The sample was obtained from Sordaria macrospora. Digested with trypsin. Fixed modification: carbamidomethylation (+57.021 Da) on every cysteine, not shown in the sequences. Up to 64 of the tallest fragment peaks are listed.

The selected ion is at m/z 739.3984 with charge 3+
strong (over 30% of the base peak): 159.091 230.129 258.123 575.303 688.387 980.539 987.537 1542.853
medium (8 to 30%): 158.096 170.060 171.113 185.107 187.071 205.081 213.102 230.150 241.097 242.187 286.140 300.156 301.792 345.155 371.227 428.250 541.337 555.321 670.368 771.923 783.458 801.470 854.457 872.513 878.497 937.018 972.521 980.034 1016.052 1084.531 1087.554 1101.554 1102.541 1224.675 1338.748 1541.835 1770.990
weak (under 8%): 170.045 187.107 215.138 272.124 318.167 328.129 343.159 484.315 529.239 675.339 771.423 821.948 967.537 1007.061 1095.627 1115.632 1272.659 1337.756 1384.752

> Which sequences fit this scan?
WASTTKPESLKDAILKELGE [confident]

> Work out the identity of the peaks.
y2+: 205.081
y3+: 318.167
y5+: 575.303
y6+: 688.387
y7+: 801.470
y8+: 872.513
y9+: 987.537
y10+: 1115.632
y14+: 1541.835
y14++: 771.423
y16+: 1770.990
y18++: 980.034
b2+: 258.123
b3+: 345.155
b6+: 675.339
b10+: 1101.554
y2-H2O+: 187.071
y3-H2O+: 300.156
y6-H2O+: 670.368
y7-H2O+: 783.458
y8-NH3++: 428.250
b5-H2O+: 529.239
b10-NH3+: 1084.531
a2+: 230.129
LG internal: 171.113
TK internal: 230.150
LK internal: 242.187
LKE internal: 371.227
ILKE internal: 484.315
imm. W: 159.091

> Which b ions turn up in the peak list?
b2, b3, b6 and b10.

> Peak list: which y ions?
y2, y3, y5, y6, y7, y8, y9, y10, y14, y16 and y18.

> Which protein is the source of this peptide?
Glutathione peroxidase (SMACR_06594, A0A8S8ZXK0), residues 205 to 224.